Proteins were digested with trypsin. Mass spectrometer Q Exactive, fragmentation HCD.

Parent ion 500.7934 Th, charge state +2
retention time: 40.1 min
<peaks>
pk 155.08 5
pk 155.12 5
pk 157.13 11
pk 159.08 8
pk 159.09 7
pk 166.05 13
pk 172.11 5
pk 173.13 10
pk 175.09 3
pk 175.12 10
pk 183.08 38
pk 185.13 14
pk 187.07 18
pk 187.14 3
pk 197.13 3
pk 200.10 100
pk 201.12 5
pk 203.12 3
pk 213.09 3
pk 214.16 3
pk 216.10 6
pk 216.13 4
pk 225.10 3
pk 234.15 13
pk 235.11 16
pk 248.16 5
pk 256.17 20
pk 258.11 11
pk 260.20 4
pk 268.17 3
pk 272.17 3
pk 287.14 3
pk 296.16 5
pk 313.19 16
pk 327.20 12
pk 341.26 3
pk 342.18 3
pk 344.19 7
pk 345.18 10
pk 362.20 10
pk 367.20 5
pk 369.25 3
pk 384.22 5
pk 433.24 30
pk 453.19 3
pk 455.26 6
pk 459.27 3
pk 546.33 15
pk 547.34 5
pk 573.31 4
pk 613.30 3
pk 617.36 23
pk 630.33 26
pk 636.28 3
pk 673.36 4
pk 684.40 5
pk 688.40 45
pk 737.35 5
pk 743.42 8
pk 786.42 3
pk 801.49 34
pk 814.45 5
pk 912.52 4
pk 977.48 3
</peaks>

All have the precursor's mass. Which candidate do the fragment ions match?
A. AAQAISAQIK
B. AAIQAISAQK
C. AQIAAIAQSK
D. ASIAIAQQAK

C. Matched b and y ions stand at 4 for A, 6 for B, 11 for C and 1 for D.

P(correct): 0.99
Fragment assignments: {"IA-CO internal": 157.13, "a2": 172.11, "b2-NH3": 183.08, "IA internal": 185.13, "b2": 200.10, "y2-H2O": 216.13, "y2": 234.15, "IAA internal": 256.17, "AQS internal": 287.14, "b3-NH3": 296.16, "b3": 313.19, "AAIA internal": 327.20, "y3-H2O": 344.19, "y3-NH3": 345.18, "y3": 362.20, "b4-NH3": 367.20, "IAAI internal": 369.25, "b4": 384.22, "y4": 433.24, "b5": 455.26, "y5": 546.33, "y6": 617.36, "y7": 688.40, "y8": 801.49, "y9-NH3": 912.52}